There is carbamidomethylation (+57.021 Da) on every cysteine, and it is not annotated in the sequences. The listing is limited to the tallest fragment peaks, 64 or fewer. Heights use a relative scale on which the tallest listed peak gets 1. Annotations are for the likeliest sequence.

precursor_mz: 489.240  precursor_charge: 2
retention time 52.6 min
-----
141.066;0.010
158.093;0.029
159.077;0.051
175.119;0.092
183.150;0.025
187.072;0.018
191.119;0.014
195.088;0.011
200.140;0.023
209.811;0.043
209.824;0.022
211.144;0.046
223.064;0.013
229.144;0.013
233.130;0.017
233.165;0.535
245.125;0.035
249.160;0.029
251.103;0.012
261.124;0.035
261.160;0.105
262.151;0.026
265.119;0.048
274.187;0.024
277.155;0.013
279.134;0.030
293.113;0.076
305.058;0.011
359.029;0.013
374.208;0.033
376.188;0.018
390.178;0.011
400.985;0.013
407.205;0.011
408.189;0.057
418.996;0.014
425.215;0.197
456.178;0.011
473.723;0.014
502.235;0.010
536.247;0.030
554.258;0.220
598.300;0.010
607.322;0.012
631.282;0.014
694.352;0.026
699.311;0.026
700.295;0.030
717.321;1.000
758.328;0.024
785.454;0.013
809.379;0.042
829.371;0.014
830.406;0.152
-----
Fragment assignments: y1 175.119, y2 262.151, y3 425.215, y4 554.258, y5 717.321, y6 830.406, b2 261.160, y1-17 158.093, y2-17 245.125, y3-18 407.205, y3-17 408.189, y4-18 536.247, y5-18 699.311, y5-17 700.295, a2 233.165, int. IY-28 249.160, int. YS 251.103, int. YE-28 265.119, int. IY 277.155, int. YE 293.113, int. YEY 456.178
Best hit: FIYEYSR (prob. 50%); alternatively FLYEYSR (prob. 50%)

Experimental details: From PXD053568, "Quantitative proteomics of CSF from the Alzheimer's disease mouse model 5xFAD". organism=Mus musculus. The sample: material: cerebrospinal fluid. The sample was digested using trypsin. The measurements used Q Exactive HF as the mass spectrometer and HCD for fragmentation.